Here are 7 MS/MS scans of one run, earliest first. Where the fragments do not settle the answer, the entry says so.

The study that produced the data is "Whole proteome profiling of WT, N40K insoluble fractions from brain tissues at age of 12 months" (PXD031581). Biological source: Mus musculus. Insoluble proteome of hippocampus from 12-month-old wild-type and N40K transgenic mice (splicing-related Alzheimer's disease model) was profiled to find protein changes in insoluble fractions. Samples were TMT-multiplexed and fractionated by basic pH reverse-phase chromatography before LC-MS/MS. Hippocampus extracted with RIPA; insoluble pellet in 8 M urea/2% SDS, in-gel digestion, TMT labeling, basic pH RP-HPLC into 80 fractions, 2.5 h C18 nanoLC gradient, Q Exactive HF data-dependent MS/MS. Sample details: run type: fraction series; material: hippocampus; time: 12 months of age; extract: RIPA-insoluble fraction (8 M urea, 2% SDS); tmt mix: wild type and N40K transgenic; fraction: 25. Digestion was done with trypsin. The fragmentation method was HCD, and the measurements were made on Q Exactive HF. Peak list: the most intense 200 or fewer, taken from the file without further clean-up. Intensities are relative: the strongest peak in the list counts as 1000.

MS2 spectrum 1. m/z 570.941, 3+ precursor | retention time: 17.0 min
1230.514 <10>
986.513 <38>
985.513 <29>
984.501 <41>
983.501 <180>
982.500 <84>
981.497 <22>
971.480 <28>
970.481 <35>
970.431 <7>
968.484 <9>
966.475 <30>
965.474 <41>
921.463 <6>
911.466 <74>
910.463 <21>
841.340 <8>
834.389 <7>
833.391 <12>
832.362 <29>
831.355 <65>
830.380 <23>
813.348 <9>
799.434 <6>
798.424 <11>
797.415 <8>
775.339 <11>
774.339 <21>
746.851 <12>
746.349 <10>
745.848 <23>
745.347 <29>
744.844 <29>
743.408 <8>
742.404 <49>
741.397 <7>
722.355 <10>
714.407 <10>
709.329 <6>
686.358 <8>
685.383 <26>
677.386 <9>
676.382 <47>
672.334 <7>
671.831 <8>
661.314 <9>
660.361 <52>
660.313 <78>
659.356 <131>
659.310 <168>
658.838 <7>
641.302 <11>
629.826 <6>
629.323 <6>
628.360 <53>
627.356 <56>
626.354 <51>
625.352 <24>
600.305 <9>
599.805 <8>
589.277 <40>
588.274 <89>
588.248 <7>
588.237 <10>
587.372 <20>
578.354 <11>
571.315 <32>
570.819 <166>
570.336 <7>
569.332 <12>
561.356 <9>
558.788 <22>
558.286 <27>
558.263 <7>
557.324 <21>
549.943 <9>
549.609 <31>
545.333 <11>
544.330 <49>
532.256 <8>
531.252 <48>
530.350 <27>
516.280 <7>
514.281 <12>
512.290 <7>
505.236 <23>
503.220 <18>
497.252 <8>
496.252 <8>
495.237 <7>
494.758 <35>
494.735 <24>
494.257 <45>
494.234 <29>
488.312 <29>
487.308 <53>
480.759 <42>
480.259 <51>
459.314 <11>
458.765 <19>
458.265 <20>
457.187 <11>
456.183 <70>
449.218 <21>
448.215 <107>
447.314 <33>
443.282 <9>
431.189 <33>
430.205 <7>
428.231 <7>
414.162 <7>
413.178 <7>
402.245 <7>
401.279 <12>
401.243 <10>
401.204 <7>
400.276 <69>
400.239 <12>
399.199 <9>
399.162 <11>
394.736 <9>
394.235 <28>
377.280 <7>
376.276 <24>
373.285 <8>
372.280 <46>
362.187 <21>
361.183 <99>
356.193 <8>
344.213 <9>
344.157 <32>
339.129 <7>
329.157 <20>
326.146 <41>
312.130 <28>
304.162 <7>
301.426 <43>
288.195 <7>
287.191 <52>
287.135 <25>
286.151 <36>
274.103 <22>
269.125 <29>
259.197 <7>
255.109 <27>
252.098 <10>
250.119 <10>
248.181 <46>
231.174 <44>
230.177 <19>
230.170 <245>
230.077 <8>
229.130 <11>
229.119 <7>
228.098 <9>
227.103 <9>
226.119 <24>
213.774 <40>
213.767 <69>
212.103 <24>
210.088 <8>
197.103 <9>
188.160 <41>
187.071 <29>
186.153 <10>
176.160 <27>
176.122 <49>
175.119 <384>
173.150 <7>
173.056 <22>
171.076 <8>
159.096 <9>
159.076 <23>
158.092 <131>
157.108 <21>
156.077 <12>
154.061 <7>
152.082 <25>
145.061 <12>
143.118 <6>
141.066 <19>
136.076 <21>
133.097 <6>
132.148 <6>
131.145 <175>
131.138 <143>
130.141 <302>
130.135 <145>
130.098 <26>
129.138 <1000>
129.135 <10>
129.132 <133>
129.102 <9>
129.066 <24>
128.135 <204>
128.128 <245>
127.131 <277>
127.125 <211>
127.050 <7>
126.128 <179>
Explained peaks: 126.13 reporter ion | 127.13 reporter ion | 127.13 reporter ion | 128.13 reporter ion | 128.14 reporter ion | 129.13 reporter ion | 129.14 reporter ion | 129.14 reporter ion | 130.14 reporter ion | 130.14 reporter ion | 131.14 reporter ion | 131.15 reporter ion | 132.15 reporter ion+i | 157.11 y1-H2O | 158.09 y1-NH3 | 159.10 y1-NH3+i | 175.12 y1 | 176.12 y1+i | 230.17 cleaved tag | 231.17 cleaved tag+i | 259.20 a1 | 274.10 int(SGE) | 286.15 y2-H2O | 287.14 y2-NH3 | 287.19 b1 | 288.20 b1+i | 304.16 y2 | 329.16 int(GDR) | 344.16 y3-NH3 | 361.18 y3 | 362.19 y3+i | 372.28 a2 | 373.29 a2+i | 400.28 b2 | 401.28 b2+i | 428.23 b7-NH3(2+) | 430.21 y4-H2O | 431.19 y4-NH3 | 448.22 y4 | 449.22 y4+i | 459.31 a3 | 487.31 b3 | 488.31 b3+i | 494.26 b8(2+) | 494.76 b8(2+)+i | 531.25 y5-CH4SO | 532.26 y5-CH4SO+i | 544.33 b4 | 545.33 b4+i | 558.29 b10(2+) | 558.79 b10(2+)+i | 588.27 y6-CH4SO | 589.28 y6-CH4SO+i | 659.31 y7-CH4SO | 659.36 b5 | 660.31 y7-CH4SO+i | 660.36 b5+i | 661.31 y7-CH4SO+2i | 774.34 y8-CH4SO | 775.34 y8-CH4SO+i | 798.42 b6-NH3 | 799.43 b6-NH3+i | 831.36 y9-CH4SO | 832.36 y9-CH4SO+i | 970.48 b8-NH3 | 971.48 b8-NH3+i
Hits:
  (tmt)-GLSGDRGDAGM(ox)SGER as its M+1 isotope (firm)

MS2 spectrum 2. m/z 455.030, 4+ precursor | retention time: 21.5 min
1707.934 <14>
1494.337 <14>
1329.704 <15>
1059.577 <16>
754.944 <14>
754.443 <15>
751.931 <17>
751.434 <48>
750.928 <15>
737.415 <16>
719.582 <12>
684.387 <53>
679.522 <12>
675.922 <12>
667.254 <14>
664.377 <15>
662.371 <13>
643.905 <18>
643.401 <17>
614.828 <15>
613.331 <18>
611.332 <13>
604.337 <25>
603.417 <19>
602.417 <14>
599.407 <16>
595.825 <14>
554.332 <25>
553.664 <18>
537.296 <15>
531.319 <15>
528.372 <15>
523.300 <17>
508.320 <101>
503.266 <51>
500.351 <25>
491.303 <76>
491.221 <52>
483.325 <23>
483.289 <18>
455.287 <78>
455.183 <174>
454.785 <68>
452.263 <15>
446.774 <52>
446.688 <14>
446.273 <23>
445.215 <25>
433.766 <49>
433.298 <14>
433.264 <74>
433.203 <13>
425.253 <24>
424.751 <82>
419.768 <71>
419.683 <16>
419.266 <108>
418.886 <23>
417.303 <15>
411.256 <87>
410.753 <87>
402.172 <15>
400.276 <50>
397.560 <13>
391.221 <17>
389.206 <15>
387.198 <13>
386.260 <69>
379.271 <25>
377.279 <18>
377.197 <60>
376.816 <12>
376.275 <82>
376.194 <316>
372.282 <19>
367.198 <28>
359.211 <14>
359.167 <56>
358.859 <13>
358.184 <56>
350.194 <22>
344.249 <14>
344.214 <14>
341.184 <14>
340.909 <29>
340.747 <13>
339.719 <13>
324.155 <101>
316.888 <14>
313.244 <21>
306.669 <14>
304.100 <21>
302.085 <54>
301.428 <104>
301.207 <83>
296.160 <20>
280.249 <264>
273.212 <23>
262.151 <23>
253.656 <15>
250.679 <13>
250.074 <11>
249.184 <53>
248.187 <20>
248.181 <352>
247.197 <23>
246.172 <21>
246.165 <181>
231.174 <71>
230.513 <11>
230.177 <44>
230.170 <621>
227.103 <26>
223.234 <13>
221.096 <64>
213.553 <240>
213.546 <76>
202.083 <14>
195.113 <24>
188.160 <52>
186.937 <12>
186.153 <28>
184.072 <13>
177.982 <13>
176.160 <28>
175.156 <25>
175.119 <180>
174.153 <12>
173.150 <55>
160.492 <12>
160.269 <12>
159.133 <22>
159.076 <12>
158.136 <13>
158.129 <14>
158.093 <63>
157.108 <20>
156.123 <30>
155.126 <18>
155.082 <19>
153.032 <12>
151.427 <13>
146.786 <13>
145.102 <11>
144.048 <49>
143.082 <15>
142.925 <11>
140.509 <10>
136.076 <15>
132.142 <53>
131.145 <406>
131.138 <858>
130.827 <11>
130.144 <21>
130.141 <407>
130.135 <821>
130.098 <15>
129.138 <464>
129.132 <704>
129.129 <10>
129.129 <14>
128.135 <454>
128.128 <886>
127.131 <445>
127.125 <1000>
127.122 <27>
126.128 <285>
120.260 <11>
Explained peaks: 126.13 reporter ion | 127.12 reporter ion | 127.13 reporter ion | 127.13 reporter ion | 128.13 reporter ion | 128.14 reporter ion | 129.13 reporter ion | 129.13 reporter ion | 129.13 reporter ion | 129.14 reporter ion | 130.14 reporter ion | 130.14 reporter ion | 130.14 reporter ion | 131.14 reporter ion | 131.15 reporter ion | 132.14 reporter ion+i | 157.11 y1-H2O | 158.09 y1-NH3 | 175.12 y1 | 230.17 cleaved tag | 231.17 cleaved tag+i | 262.15 y2 | 273.21 a1 | 301.21 b1 | 358.18 y3-H2O | 359.17 y3-NH3 | 372.28 a2 | 376.19 y3 | 377.20 y3+i | 379.27 b3(2+) | 400.28 b2 | 491.22 y4 | 1059.58 y7
Hits:
  (tmt)-AVK(tmt)PNK(tmt)DNSR as its M+1 isotope (good)
  (tmt)-AVK(tmt)PN(deam)K(tmt)DNSR (speculative)
A deamidated peptide is hard to tell from a heavier isotope of the unmodified one.

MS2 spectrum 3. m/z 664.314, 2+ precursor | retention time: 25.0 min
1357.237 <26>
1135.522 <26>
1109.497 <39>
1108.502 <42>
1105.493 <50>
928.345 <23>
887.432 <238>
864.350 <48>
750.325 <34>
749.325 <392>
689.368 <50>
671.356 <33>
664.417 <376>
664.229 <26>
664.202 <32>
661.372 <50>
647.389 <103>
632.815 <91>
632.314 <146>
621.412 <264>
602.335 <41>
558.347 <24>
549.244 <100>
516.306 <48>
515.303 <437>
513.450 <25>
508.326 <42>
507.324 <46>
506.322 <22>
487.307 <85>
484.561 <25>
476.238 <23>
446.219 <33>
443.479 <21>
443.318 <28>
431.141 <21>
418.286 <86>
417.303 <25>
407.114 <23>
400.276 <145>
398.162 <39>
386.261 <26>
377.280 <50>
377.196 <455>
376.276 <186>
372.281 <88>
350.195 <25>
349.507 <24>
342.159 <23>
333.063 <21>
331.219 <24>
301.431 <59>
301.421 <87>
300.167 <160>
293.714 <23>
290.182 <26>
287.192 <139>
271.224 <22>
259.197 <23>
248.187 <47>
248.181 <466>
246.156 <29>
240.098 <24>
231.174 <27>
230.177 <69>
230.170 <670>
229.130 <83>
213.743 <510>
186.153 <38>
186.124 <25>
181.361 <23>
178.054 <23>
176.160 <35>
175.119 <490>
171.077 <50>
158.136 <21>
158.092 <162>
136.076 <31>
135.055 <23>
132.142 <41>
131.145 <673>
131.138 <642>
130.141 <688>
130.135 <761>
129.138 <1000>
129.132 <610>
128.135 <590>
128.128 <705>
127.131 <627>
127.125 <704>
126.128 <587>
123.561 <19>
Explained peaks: 126.13 reporter ion | 127.13 reporter ion | 127.13 reporter ion | 128.13 reporter ion | 128.14 reporter ion | 129.13 reporter ion | 129.14 reporter ion | 130.14 reporter ion | 130.14 reporter ion | 131.14 reporter ion | 131.15 reporter ion | 132.14 reporter ion+i | 158.09 y1-NH3 | 175.12 y1 | 229.13 y2-NH3 | 230.17 cleaved tag | 231.17 cleaved tag+i | 246.16 y2 | 259.20 a1 | 287.19 b1 | 372.28 a2 | 377.20 y3 | 398.16 y7-H2O(2+) | 400.28 b2 | 487.31 a3 | 515.30 b3 | 516.31 b3+i | 602.34 b4 | 632.31 parent-CH4SO(2+) | 632.82 parent-CH4SO(2+)+i | 661.37 a5 | 671.36 b5-H2O | 689.37 b5 | 749.33 y7-CH4SO | 750.33 y7-CH4SO+i | 864.35 y8-CH4SO | 887.43 b7-CH4SO | 928.35 y8
Hits:
  (tmt)-GLN(deam)SSM(ox)DMAR (firm)

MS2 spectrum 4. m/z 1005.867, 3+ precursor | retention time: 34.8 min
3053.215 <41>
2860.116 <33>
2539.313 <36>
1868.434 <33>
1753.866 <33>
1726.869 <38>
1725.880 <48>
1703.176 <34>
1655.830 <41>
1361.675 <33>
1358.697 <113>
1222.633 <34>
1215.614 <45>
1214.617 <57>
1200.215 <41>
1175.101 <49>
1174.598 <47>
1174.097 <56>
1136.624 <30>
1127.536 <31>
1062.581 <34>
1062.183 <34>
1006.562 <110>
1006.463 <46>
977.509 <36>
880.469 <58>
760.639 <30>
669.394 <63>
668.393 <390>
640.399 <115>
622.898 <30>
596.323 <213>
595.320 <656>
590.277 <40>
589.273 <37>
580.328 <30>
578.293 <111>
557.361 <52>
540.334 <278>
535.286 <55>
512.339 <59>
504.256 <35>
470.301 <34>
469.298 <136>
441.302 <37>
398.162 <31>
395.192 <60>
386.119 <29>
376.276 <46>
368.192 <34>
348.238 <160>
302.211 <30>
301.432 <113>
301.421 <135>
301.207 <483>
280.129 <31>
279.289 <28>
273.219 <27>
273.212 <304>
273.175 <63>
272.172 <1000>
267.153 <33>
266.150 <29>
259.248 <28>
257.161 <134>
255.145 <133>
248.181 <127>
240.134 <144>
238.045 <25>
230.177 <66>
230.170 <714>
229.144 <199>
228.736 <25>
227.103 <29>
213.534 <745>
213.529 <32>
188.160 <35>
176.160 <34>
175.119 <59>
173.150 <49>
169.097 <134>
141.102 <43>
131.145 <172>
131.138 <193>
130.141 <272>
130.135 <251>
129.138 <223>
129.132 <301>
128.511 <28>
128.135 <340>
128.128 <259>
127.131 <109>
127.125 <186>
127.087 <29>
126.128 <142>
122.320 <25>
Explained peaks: 126.13 reporter ion | 127.13 reporter ion | 127.13 reporter ion | 128.13 reporter ion | 128.14 reporter ion | 129.13 reporter ion | 129.14 reporter ion | 130.14 reporter ion | 130.14 reporter ion | 131.14 reporter ion | 131.15 reporter ion | 141.10 int(PA-CO) | 169.10 int(PA) | 175.12 y1 | 227.10 int(EP) | 230.17 cleaved tag | 240.13 int(PAA) | 255.15 y2-NH3 | 266.15 int(PPA) | 272.17 y2 | 273.18 y2+i | 273.21 a1 | 301.21 b1 | 302.21 b1+i | 368.19 int(PAAQ) | 395.19 int(PPAE) | 441.30 a3 | 469.30 b3 | 470.30 b3+i | 512.34 a4 | 540.33 b4 | 578.29 y5-NH3 | 589.27 int(PPAEHG) | 590.28 int(PPAEHG)+i | 595.32 y5 | 596.32 y5+i | 640.40 a5 | 668.39 b5 | 669.39 b5+i | 1062.58 b9 | 1174.10 y23(2+) | 1174.60 y23(2+)+i | 1175.10 y23(2+)+2i | 1214.62 y12 | 1215.61 y12+i
Hits:
  (tmt)-APAAQPPAEHGPPPPRPAPGPAEPPEPR as its M+1 isotope (good)

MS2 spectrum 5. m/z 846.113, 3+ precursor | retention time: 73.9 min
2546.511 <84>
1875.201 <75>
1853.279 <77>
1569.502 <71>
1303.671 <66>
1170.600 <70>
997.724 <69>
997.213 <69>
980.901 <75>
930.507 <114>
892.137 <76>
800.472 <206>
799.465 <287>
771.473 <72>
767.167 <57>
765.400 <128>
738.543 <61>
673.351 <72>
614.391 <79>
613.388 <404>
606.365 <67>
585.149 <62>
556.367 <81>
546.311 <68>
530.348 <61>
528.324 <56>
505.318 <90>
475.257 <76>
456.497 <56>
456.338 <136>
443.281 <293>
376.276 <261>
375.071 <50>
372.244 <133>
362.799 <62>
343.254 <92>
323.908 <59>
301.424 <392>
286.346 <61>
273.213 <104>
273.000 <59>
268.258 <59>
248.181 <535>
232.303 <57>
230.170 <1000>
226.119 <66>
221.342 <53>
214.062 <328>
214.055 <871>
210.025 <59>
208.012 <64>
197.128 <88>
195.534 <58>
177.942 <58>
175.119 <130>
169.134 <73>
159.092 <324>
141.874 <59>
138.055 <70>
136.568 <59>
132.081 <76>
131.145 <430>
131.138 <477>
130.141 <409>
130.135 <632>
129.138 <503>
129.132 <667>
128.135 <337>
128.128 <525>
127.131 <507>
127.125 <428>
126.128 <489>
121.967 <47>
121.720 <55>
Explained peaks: 126.13 reporter ion | 127.13 reporter ion | 127.13 reporter ion | 128.13 reporter ion | 128.14 reporter ion | 129.13 reporter ion | 129.14 reporter ion | 130.14 reporter ion | 130.14 reporter ion | 131.14 reporter ion | 131.15 reporter ion | 159.09 immonium W | 175.12 y1 | 230.17 cleaved tag | 273.21 a1 | 372.24 b2 | 443.28 b3 | 556.37 b4 | 613.39 b5 | 614.39 b5+i | 765.40 y6-NH3 | 771.47 a6 | 799.47 b6 | 800.47 b6+i | 930.51 b7
Hits:
  (tmt)-AAAIGWMPVASGPM(ox)PAPPRQER as its M+1 isotope (tentative)
  (tmt)-AAAIGWMP(ox)VASGPMPAPPRQER as its M+1 isotope (speculative)
  (tmt)-AAAIGWMPVASGP(ox)MPAPPRQER as its M+1 isotope (speculative)
  (tmt)-AAAIGWMPVASGPMP(ox)APPRQER as its M+1 isotope (speculative)
The site of the modification is ambiguous.

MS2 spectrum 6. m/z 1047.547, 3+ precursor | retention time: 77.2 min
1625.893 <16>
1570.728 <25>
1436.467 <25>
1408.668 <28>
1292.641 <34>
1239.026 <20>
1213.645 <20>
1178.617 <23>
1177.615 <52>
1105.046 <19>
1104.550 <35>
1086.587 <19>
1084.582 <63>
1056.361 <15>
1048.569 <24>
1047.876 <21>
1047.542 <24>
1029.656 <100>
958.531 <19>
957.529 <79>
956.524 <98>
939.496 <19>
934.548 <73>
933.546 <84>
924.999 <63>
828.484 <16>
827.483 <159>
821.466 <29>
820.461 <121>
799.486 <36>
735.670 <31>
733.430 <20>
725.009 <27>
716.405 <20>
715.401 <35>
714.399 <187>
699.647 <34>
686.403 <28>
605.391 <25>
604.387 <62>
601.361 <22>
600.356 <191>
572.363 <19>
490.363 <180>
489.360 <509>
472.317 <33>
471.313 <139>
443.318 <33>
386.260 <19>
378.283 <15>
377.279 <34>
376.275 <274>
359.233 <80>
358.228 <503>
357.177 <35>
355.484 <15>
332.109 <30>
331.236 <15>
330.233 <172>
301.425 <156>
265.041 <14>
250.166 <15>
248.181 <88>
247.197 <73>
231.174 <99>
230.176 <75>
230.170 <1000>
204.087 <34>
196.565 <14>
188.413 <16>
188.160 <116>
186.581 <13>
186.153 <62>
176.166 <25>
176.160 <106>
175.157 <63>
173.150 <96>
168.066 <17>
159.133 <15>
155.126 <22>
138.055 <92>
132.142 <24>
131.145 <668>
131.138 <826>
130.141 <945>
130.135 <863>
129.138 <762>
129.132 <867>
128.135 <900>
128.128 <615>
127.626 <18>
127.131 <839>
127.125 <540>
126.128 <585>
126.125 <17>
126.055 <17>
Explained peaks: 126.13 reporter ion | 126.13 reporter ion | 127.13 reporter ion | 127.13 reporter ion | 128.13 reporter ion | 128.14 reporter ion | 129.13 reporter ion | 129.14 reporter ion | 130.14 reporter ion | 130.14 reporter ion | 131.14 reporter ion | 131.15 reporter ion | 132.14 reporter ion+i | 230.17 cleaved tag | 231.17 cleaved tag+i | 330.23 a1 | 331.24 a1+i | 332.11 int(SED) | 357.18 int(LEN) | 358.23 b1 | 359.23 b1+i | 376.28 y1 | 377.28 y1+i | 378.28 y1+2i | 443.32 a2 | 471.31 b2 | 472.32 b2+i | 489.36 y2 | 490.36 y2+i | 572.36 a3 | 600.36 b3 | 601.36 b3+i | 604.39 y3 | 605.39 y3+i | 686.40 a4 | 714.40 b4 | 715.40 b4+i | 716.41 b4+2i | 733.43 y4 | 799.49 a5 | 820.46 y5 | 821.47 y5+i | 827.48 b5 | 828.48 b5+i | 933.55 y6 | 934.55 y6+i | 939.50 b6-NH3 | 956.52 b6 | 957.53 b6+i | 958.53 b6+2i | 1084.58 b7 | 1177.62 y8 | 1178.62 y8+i | 1292.64 y9 | 1570.73 y11
Hits:
  (tmt)-QLENLEQQK(tmt)YDDEDISEDIK(tmt) as its M+1 isotope (tentative)
  (tmt)-QLENLEQQ(deam)K(tmt)YDDEDISEDIK(tmt) (speculative)
A deamidated peptide is hard to tell from a heavier isotope of the unmodified one.

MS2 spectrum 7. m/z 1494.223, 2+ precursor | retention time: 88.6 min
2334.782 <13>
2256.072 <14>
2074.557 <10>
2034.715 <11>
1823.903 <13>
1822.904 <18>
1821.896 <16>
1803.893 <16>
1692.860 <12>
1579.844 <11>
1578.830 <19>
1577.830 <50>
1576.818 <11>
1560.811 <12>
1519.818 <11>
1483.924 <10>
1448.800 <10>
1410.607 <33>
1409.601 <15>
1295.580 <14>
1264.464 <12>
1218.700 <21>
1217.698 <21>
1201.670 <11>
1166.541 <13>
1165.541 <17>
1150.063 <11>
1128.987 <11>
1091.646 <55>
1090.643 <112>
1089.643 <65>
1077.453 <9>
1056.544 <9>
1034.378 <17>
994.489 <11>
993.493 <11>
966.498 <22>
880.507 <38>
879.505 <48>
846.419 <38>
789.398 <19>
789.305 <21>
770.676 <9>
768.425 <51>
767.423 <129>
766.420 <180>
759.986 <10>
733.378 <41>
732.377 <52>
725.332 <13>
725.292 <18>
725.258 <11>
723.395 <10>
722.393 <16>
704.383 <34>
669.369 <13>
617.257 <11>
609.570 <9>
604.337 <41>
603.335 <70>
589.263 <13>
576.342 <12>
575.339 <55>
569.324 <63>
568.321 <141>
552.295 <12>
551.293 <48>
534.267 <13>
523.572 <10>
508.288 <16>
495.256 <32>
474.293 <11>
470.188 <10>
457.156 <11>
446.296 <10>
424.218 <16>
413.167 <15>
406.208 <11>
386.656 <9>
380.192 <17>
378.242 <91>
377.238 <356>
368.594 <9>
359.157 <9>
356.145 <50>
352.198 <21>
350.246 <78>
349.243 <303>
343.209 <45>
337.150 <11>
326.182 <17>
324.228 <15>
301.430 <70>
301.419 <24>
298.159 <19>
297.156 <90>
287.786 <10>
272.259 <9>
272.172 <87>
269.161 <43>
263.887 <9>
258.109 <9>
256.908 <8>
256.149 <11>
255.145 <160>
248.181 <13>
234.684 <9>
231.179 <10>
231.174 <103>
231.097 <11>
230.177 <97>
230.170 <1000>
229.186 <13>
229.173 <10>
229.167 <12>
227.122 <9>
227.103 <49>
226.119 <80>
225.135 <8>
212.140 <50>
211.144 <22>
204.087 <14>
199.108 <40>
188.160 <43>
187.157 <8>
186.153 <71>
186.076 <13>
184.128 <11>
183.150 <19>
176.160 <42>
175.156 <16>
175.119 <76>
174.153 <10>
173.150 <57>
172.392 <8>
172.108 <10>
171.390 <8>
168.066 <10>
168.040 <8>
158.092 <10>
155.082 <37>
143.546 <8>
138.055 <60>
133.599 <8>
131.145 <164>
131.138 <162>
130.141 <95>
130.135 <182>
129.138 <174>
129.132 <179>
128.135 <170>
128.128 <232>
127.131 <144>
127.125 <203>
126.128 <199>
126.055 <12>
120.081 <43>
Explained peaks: 120.08 immonium F | 126.13 reporter ion | 127.13 reporter ion | 127.13 reporter ion | 128.13 reporter ion | 128.14 reporter ion | 129.13 reporter ion | 129.14 reporter ion | 130.14 reporter ion | 130.14 reporter ion | 131.14 reporter ion | 131.15 reporter ion | 155.08 int(PG) | 158.09 y1-NH3 | 175.12 y1 | 183.15 int(PL-CO) | 199.11 int(PT) | 211.14 int(PL) | 226.12 int(QP) | 227.10 int(PE) | 227.12 int(QP)+i | 230.17 cleaved tag | 231.10 int(ET) | 231.17 cleaved tag+i | 255.15 y2-NH3 | 256.15 y2-NH3+i | 258.11 int(EQ) | 272.17 y2 | 297.16 int(PGAA) | 298.16 int(PGAA)+i | 324.23 int(PLL) | 326.18 y3-NH3 | 343.21 y3 | 349.24 a1 | 350.25 a1+i | 356.15 int(PEE) | 359.16 int(TEQ) | 377.24 b1 | 378.24 b1+i | 413.17 int(PEEG) | 424.22 int(PTPGA) | 446.30 a2 | 470.19 int(PEEGG) | 474.29 b2 | 495.26 int(PTPGAA) | 551.29 y6-NH3 | 552.30 y6-NH3+i | 568.32 y6 | 569.32 y6+i | 575.34 a3 | 576.34 a3+i | 603.34 b3 | 604.34 b3+i | 617.26 int(PEEGGF) | 669.37 y7 | 704.38 a4 | 732.38 b4 | 733.38 b4+i | 766.42 y8 | 767.42 y8+i | 768.43 y8+2i | 789.40 b5 | 846.42 b6 | 879.51 y9 | 880.51 y9+i | 993.49 b7 | 994.49 b7+i | 1089.64 y11 | 1090.64 y11+i | 1091.65 y11+2i | 1165.54 b9 | 1166.54 b9+i | 1217.70 y12 | 1218.70 y12+i | 1409.60 b11 | 1410.61 b11+i
Hits:
  (tmt)-FPEEGGFGDEDETEQPLLPTPGAAPR as its M+2 isotope (fair)
  (tmt)-FPEEGGFGDEDETEQ(deam)PLLPTPGAAPR as its M+1 isotope (speculative)
A deamidated peptide is hard to tell from a heavier isotope of the unmodified one.